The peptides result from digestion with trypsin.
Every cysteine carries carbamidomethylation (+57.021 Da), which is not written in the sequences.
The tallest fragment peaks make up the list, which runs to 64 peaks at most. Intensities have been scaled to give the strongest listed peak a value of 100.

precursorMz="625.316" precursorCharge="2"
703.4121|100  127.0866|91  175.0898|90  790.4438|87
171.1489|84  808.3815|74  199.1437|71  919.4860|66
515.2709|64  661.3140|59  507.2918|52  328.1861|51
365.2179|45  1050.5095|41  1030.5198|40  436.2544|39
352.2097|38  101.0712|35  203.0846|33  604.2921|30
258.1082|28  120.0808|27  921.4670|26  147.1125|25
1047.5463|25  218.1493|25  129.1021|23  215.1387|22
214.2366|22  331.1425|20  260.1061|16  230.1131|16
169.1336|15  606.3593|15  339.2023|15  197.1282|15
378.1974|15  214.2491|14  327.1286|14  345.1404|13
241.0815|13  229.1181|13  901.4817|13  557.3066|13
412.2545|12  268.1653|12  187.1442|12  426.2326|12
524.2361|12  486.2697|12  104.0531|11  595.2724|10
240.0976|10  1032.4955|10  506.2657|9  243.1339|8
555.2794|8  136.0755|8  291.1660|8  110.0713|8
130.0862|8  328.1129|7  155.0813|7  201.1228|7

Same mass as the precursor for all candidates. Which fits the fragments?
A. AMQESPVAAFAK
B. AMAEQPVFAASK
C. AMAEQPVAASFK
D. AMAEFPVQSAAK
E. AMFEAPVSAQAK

AMQESPVAAFAK, choice A. b and y ions matched to peaks: 13 for A, 3 for B, 3 for C, 5 for D and 5 for E.

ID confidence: confident
Labelled peaks: y7+ 703.41, a2+ 175.09, y8+ 790.44, y9+ 919.49, y10-H2O++ 515.27, y5+ 507.29, y3+ 365.22, y10-NH3+ 1030.52, y4+ 436.25, y7++ 352.21, Q immonium 101.07, b2+ 203.08, internal-QE 258.11, F immonium 120.08, y1+ 147.11, y10+ 1047.55, y2+ 218.15, y1-H2O+ 129.10, b3+ 331.14, internal-MQ 260.11, internal-QE-CO 230.11, internal-PV-CO 169.13, y6+ 606.36, internal-PVAA 339.20, internal-PV 197.13, internal-QES-H2O 327.13, internal-QES 345.14, y9-H2O+ 901.48, internal-PVAAFA 557.31, internal-PVA 268.17, internal-PVAAF 486.27, M immonium 104.05, internal-QE-H2O 240.10, y1-NH3+ 130.09, y2-NH3+ 201.12